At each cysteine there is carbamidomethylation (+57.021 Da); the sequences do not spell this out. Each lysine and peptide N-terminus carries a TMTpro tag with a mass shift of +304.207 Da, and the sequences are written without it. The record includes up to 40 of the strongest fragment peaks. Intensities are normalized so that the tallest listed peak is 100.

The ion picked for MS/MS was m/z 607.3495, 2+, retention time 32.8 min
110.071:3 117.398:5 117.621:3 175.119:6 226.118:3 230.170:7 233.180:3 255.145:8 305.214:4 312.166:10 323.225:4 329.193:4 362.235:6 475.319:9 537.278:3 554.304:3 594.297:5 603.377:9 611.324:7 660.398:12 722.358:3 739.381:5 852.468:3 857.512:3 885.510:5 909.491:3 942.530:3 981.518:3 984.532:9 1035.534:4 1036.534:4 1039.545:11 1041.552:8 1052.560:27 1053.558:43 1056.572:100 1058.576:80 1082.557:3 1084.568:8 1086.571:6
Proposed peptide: GIQGPQGPR
Estimated probability: 0.99
Modified residues: only the fixed ones
Elemental formula: C46[13C]7H89N15[15N]2O15
Calculated mass: 1212.6900 Da
Precursor mass error: -4.5 ppm
Intensity explained: 24%
Bond coverage: 7 of 8
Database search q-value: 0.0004
Protein match: Collagen alpha-1(II) chain (COL2A1, P02458)
Neutral mass: 1212.684 Da
Order not fixed by the main ion series: P5-Q6
Fragment assignments:
y1: 175.119
y2-NH3: 255.145
cleaved tag: 305.214
y3-NH3: 312.166
y3: 329.193
b1: 362.235
b2: 475.319
y5-NH3: 537.278
y5: 554.304
y6-NH3: 594.297
b3: 603.377
y6: 611.324
b4: 660.398
y7-NH3: 722.358
y7: 739.381
y8: 852.468
a6: 857.512
b6: 885.510
b7: 942.530

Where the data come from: The sample under study is from Homo sapiens. The peptides result from digestion with trypsin. MS instrument: Orbitrap Exploris 480 | fragmentation: HCD.